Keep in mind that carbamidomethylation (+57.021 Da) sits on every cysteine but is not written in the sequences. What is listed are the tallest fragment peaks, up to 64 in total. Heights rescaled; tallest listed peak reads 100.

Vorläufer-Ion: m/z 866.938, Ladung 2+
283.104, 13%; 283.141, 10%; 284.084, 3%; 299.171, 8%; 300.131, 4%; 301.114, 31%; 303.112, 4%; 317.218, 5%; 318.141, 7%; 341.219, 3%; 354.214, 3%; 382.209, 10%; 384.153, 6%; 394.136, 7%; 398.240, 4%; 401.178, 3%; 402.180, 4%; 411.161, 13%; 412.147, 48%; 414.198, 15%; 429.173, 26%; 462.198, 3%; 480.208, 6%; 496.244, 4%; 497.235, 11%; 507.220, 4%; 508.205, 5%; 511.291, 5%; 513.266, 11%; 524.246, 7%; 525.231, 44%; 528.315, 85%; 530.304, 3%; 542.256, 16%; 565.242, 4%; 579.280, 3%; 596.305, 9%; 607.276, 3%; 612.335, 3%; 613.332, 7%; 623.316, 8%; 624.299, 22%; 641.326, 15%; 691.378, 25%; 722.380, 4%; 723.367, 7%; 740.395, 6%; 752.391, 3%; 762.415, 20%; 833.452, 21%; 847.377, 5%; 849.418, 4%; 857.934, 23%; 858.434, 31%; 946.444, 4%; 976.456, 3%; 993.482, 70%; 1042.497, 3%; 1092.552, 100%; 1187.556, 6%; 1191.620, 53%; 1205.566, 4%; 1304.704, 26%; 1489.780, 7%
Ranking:
* QDGQLVVCAAYPNAVK - 0.99
Modified residues: only the fixed ones; Formula: C75H121N21O24S; Theoretical neutral mass: 1731.8614 Da; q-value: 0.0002; Source protein: UDP-N-acetylmuramate:L-alanyl-gamma-D-glutamyl-meso-diaminopimelate ligase (mpl, Q1DB17); Position in protein: 215-230; Protein's organism: Myxococcus xanthus; Neutral mass: 1731.861 Da; Peptide ends: one end was not made by the enzyme
Explained peaks:
m/z 283.104: b3-18
m/z 283.141: int(PNA)
m/z 299.171: int(GQL)
m/z 301.114: b3
m/z 303.112: int(CAA)
m/z 317.218: y3
m/z 341.219: int(QLV)
m/z 382.209: int(PNAV)
m/z 398.240: int(GQLV)
m/z 401.178: a4
m/z 402.180: int(VCAA)
m/z 411.161: b4-18
m/z 412.147: b4-17
m/z 414.198: int(DGQL)
m/z 429.173: b4
m/z 511.291: y5-17
m/z 524.246: b5-18
m/z 525.231: b5-17
m/z 528.315: y5
m/z 542.256: b5
m/z 613.332: a6
m/z 623.316: b6-18
m/z 624.299: b6-17
m/z 641.326: b6
m/z 691.378: y6
m/z 722.380: b7-18
m/z 723.367: b7-17
m/z 740.395: b7
m/z 762.415: y7
m/z 833.452: y8
m/z 857.934: precursor-18^2
m/z 858.434: precursor-18^2 isotope
m/z 976.456: y9-17
m/z 993.482: y9
m/z 1042.497: b10
m/z 1092.552: y10
m/z 1187.556: b11-18
m/z 1191.620: y11
m/z 1205.566: b11
m/z 1304.704: y12
m/z 1489.780: y14

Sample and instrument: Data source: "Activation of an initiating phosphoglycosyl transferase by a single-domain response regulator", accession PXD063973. Biological source: Myxococcus xanthus DK 1622. Experimental condition: strain: DK1622 background; material: cells. The proteins were cleaved with trypsin. The mass spectrometer used was Orbitrap Exploris 480, with HCD as the fragmentation method.